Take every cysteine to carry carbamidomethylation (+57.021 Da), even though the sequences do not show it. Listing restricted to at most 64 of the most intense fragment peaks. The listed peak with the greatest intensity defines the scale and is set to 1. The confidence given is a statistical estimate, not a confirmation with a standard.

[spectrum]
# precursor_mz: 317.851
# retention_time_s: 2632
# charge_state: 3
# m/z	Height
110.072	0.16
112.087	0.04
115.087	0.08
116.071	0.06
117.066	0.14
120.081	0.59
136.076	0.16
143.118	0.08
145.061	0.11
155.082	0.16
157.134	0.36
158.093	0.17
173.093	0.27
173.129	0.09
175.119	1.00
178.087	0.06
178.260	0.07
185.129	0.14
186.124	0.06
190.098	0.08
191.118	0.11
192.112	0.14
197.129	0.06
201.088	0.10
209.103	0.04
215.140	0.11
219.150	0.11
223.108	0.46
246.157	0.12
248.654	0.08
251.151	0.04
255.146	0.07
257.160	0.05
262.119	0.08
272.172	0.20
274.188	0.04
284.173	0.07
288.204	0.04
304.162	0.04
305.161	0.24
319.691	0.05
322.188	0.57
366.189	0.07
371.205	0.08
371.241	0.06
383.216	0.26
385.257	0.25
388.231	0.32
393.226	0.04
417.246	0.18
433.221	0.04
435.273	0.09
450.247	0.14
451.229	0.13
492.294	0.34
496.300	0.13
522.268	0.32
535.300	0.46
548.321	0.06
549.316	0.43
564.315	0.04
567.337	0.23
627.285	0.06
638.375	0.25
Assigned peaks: 175.12: y1 | 246.16: y2 | 383.22: y3 | 192.11: y3^2+ | 496.30: y4 | 248.65: y4^2+ | 567.34: y5 | 284.17: y5^2+ | 638.38: y6 | 319.69: y6^2+ | 201.09: b2 | 158.09: y1-NH3 | 366.19: y3-NH3 | 173.09: a2 | 322.19: int(ALH) | 393.23: int(AALH) | 110.07: immonium H | 112.09: immonium R-NH3
Sequence: AELAALHAR, 99%
Modifications: none | Elemental formula: C41H70N14O12 | Calculated monoisotopic mass: 950.5298 Da | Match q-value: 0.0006 | Protein match: Probable sugar ABC transporter, ATP-binding protein (RHE_CH02071, Q2K8I1) | Position in protein: 174-182 | Observed mass: 950.531 Da | Order taken from the database: A1-E2

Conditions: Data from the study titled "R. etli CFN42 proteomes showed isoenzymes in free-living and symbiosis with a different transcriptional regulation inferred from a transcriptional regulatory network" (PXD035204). Species: Rhizobium etli CFN 42. Digestion: trypsin. Instrument: LTQ, HCD.